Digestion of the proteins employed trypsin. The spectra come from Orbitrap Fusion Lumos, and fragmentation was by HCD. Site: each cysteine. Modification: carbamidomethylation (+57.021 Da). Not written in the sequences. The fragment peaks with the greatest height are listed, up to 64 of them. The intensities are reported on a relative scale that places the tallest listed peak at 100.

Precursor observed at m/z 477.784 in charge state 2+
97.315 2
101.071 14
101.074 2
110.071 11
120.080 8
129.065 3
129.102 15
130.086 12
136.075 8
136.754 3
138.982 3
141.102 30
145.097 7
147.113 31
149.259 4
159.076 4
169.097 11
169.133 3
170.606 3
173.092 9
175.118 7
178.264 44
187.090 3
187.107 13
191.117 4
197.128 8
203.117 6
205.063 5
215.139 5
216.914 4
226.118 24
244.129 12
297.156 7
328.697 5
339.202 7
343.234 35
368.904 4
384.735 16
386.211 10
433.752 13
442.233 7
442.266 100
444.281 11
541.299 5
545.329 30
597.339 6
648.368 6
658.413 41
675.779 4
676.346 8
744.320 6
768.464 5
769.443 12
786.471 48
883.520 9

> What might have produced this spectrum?
1. APQITTPVK, 0.99

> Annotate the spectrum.
| m/z | ion |
|---|---|
| 101.071 | imm. Q |
| 129.102 | y1-H2O+ |
| 130.086 | y1-NH3+ |
| 141.102 | a2+ |
| 147.113 | y1+ |
| 169.097 | b2+ |
| 169.133 | internal-PV-CO |
| 197.128 | internal-PV |
| 215.139 | internal-IT |
| 226.118 | internal-PQ |
| 297.156 | b3+ |
| 339.202 | internal-PQI |
| 343.234 | y3+ |
| 384.735 | y7-H2O++ |
| 433.752 | y8-NH3++ |
| 442.266 | y8++ |
| 444.281 | y4+ |
| 541.299 | internal-PQITT |
| 545.329 | y5+ |
| 658.413 | y6+ |
| 768.464 | y7-H2O+ |
| 769.443 | y7-NH3+ |
| 786.471 | y7+ |
| 883.520 | y8+ |

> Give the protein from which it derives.
Reticulon (RTN1, A0A096NVF6, Papio anubis), residues 274 to 282.

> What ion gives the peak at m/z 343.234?
The signal at m/z 343.234 is annotated y3+: the last 3 residues (PVK), charge 1+.

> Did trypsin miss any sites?
The peptide contains none.

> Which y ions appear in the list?
y1, y3, y4, y5, y6, y7 and y8.